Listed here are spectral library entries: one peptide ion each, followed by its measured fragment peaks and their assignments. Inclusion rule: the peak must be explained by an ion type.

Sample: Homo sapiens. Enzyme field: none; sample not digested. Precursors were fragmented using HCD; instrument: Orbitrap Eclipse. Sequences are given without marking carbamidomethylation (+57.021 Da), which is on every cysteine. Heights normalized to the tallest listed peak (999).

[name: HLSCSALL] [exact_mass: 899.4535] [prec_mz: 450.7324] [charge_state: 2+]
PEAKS
132.101 (442) "y_1"
223.154 (225) "a_2"
245.185 (244) "y_2"
251.149 (418) "b_2"
284.120 (85) "b_5-H2O++"
319.640 (110) "b_6-H2O++"
338.181 (74) "b_3"
498.214 (82) "b_4"
567.233 (294) "b_5-H2O"
585.243 (301) "b_5"
628.286 (214) "a_6"
638.269 (491) "b_6-H2O"
656.279 (999) "b_6"
741.369 (135) "a_7"
769.360 (369) "b_7"
How sure: very high, 99%

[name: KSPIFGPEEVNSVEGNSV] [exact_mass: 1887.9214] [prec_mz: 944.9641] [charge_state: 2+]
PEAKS
120.079 (267) "imm F"
187.106 (492) "y_2-H2O"
205.117 (754) "y_2"
259.103 (369) "internal-GNS"
301.148 (354) "y_3-H2O"
302.140 (370) "y_3-NH3"
356.145 (541) "internal-PEE"
359.157 (246) "y_4-NH3"
388.146 (446) "internal-EGNS"
426.268 (432) "b_4"
487.207 (236) "y_5-H2O"
488.195 (411) "y_5-NH3"
505.224 (484) "y_5"
573.338 (437) "b_5"
856.455 (316) "b_8"
886.414 (392) "b_17++"
985.497 (615) "b_9"
1084.558 (829) "b_10"
1198.594 (409) "b_11"
1199.592 (443) "b_11 isotope"
1259.558 (273) "y_12"
1285.648 (458) "b_12"
1367.660 (358) "b_13-NH3"
1384.694 (999) "b_13"
1513.760 (789) "b_14"
How sure: very high, 99%

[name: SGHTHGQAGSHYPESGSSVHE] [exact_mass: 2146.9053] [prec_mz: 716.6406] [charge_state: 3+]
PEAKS
136.074 (884) "imm Y"
199.107 (124) "internal-PE-CO"
225.096 (119) "internal-SH"
227.103 (117) "internal-PE"
239.112 (187) "internal-HT"
264.108 (139) "b_3-H2O"
267.106 (122) "y_2-H2O"
282.117 (201) "b_3"
285.119 (724) "y_2"
383.163 (235) "b_4"
520.224 (394) "b_5"
529.232 (483) "b_11++"
610.762 (294) "b_12++"
684.283 (143) "y_7-H2O"
702.299 (432) "y_7"
705.310 (199) "b_7"
710.979 (245) "parent-NH3+++"
776.357 (207) "b_8"
833.362 (181) "b_9"
874.384 (268) "y_17-H2O++"
883.382 (132) "y_17++"
902.371 (246) "b_10-H2O"
920.379 (184) "b_10"
928.401 (999) "y_9"
1057.453 (152) "b_11"
1220.517 (210) "b_12"
How sure: very high, 99%